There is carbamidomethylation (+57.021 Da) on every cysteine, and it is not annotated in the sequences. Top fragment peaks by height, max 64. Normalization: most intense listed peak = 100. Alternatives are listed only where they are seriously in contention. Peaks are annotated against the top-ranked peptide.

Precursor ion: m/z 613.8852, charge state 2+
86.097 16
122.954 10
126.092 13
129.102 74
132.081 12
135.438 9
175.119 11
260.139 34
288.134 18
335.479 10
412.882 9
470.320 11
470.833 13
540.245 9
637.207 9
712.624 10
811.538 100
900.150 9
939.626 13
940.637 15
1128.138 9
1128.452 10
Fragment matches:
175.119 → y1
811.538 → y7
939.626 → y8
470.320 → y8++
288.134 → b2
260.139 → a2
86.097 → immonium L/I
940.637 → y8 isotope
Assignment: TWKPTLVILR 0.75
Observed mass: 1225.756 Da

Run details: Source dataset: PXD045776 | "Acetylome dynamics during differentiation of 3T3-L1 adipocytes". Taxon: Mus musculus. Experimental condition: strain: 3T3-L1; material: differentiating adipocyte cells; extract: acetyl-lysine peptide immunoaffinity enrichment. Digestion enzyme: trypsin. The mass spectrometer used for acquisition was Q Exactive HF.